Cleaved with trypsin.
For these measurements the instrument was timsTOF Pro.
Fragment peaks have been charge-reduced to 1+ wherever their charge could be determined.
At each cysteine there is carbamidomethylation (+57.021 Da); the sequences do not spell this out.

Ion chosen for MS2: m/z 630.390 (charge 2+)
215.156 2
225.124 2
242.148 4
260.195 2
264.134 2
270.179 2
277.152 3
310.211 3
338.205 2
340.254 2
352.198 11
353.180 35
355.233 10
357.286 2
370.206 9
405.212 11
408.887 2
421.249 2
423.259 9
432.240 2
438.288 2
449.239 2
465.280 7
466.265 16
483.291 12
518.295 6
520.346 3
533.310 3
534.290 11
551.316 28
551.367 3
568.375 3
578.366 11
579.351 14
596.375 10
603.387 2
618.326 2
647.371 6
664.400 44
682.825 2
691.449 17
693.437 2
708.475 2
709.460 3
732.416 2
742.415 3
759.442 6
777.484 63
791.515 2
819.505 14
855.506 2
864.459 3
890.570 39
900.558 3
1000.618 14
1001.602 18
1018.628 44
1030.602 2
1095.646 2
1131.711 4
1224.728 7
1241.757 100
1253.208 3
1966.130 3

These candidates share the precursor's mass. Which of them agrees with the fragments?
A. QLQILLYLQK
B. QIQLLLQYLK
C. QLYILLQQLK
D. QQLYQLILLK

Candidate B. b and y ions matched in the spectrum: 11 for A, 13 for B, 6 for C and 4 for D.

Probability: 99%
Peak identities: 777.484 -> y6, 1018.628 -> y8, 664.400 -> y5, 890.570 -> y7, 353.180 -> b3-NH3, 551.316 -> y4, 1001.602 -> y8-NH3, 691.449 -> b6-H2O, 466.265 -> b4-NH3, 819.505 -> b7-H2O, 579.351 -> b5-NH3, 483.291 -> b4, 534.290 -> y4-NH3, 352.198 -> b3-H2O, 405.212 -> int(LQY), 578.366 -> b5-H2O, 596.375 -> b5, 355.233 -> int(IQL), 423.259 -> y3, 370.206 -> b3, 465.280 -> b4-H2O, 647.371 -> y5-NH3, 518.295 -> int(LLQY), 242.148 -> b2, 1131.711 -> y9, 709.460 -> b6, 533.310 -> y4-H2O, 277.152 -> int(YL), 1095.646 -> b9-H2O, 260.195 -> y2, 225.124 -> b2-NH3